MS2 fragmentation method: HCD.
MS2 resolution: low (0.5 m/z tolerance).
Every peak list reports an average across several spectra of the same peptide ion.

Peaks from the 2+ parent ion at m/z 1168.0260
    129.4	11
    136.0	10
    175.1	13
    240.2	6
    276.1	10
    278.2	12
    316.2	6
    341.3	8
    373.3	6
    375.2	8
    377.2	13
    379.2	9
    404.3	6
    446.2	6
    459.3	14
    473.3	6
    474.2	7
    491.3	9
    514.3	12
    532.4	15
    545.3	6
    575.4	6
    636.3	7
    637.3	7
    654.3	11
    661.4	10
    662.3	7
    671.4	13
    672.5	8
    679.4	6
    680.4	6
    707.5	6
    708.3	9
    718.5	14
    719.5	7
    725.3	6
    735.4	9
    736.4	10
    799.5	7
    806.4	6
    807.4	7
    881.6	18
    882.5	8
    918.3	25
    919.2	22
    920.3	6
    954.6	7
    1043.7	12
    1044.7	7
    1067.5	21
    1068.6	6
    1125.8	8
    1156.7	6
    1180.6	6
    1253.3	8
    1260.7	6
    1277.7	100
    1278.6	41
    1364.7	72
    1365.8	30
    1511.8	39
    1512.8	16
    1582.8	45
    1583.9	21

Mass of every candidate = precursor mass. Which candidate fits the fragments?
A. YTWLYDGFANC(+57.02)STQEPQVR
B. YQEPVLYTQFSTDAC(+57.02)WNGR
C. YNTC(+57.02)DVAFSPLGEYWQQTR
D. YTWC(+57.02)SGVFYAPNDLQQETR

Answer: C
Matched fragment ions of the b and y series: 2 for A, 3 for B, 15 for C and 3 for D.

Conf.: 99%
Peak annotations: 175.1 [y(1)]; 276.1 [y(2)]; 404.3 [y(3)]; 532.4 [y(4)]; 718.5 [y(5)]; 881.6 [y(6)]; 1067.5 [y(8)]; 1180.6 [y(9)]; 1277.7 [y(10)]; 1364.7 [y(11)]; 1511.8 [y(12)]; 1582.8 [y(13)]; 278.2 [b(2)]; 379.2 [b(3)]; 654.3 [b(5)]; 514.3 [y(4)-H2O]; 1260.7 [y(10)-NH3]; 636.3 [b(5)-H2O]; 735.4 [b(6)-H2O]; 736.4 [b(6)-NH3]; 806.4 [b(7)-H2O]; 807.4 [b(7)-NH3]; 954.6 [b(8)-NH3]; 725.3 [a(6)]; 719.5 [y(5) M+1]; 882.5 [y(6) M+1]; 1068.6 [y(8) M+1]; 1278.6 [y(10) M+1]; 1365.8 [y(11) M+1]; 1512.8 [y(12) M+1]; 1583.9 [y(13) M+1]